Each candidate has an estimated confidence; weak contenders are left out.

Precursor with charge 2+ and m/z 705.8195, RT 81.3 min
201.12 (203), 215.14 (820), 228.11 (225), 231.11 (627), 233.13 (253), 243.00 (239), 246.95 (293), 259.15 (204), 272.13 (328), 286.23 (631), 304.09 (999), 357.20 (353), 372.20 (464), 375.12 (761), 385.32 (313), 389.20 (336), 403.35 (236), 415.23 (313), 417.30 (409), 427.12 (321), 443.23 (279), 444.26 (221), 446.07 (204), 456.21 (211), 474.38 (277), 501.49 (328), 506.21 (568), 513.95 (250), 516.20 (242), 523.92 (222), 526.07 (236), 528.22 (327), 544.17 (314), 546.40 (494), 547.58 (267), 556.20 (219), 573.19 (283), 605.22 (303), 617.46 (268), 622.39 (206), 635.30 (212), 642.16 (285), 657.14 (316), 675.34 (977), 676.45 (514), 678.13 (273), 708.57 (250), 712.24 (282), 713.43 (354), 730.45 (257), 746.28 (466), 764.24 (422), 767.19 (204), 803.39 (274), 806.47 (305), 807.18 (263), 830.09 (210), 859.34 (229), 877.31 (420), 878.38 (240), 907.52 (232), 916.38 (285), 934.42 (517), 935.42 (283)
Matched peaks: 215.14 is b2-H2O, 231.11 is y2, 233.13 is b2, 286.23 is b3-H2O, 304.09 is b3, 417.30 is b4, 516.20 is y5-H2O, 528.22 is b5-H2O, 546.40 is b5, 605.22 is y6, 675.34 is b6, 676.45 is b6 isotope, 806.47 is b7, 859.34 is b8-H2O, 877.31 is b8, 878.38 is b8 isotope, 916.38 is b9-H2O, 934.42 is b9, 935.42 is b9 isotope
First choice: MTAIEEMAGMDVL
Assignment confidence: 99%
Runners-up: none in contention
Modified residues: none; Molecular formula: C58H99N13O21S3; Matched intensity: 40%; Backbone bonds with an ion: 9 of 12; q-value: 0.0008; Neutral mass: 1409.624 Da; Stretches of unproven order: M1-T2, M10-D11, V12-L13

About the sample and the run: This one is from Arabidopsis thaliana. Digestion: trypsin. Tandem mass spectra were obtained on Orbitrap Fusion by means of HCD fragmentation. MS2 resolution: low (0.5 m/z tolerance).